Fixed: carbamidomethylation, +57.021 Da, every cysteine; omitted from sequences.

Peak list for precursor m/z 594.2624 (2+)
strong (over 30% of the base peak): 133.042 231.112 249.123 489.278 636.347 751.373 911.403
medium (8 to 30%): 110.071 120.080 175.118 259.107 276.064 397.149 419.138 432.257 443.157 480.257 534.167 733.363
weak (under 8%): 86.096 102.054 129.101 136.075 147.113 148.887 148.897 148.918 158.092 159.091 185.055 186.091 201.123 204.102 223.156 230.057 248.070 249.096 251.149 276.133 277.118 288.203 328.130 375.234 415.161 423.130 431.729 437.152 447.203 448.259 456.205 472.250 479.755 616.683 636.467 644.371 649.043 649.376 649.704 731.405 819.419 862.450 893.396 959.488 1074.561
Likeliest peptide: EFCDFGGSIR
Confidence in the match: 99%
Chemical formula: C51H74N14O17S; Precursor error: +2.1 ppm; Backbone bonds with an ion: 8 of 9; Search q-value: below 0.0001; Protein match: Micronemal protein 4 (MIC4, Q9XZH7); Measured neutral mass: 1186.510 Da
Peak annotations:
86.096	immonium L/I
102.054	a1
120.080	immonium F
133.042	immonium C(cam)
158.092	y1-NH3
175.118	y1
201.123	int. SI
248.070	int. CD-CO
249.123	a2
259.107	b2-H2O
276.064	int. CD
277.118	b2
288.203	y2
375.234	y3
419.138	b3-H2O
423.130	int. FCD
432.257	y4
437.152	b3
447.203	y8-H2O²⁺
456.205	y8²⁺
472.250	y5-NH3
489.278	y5
534.167	b4-H2O
636.347	y6
733.363	y7-H2O
751.373	y7
893.396	y8-H2O
911.403	y8

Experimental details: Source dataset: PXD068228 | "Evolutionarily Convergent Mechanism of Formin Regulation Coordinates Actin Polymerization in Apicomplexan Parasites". The sample comes from Toxoplasma gondii ME49. Sample conditions: strain: ME49; extract: in-gel tryptic digest. The digest was prepared with trypsin. Acquisition instrument: Orbitrap Eclipse.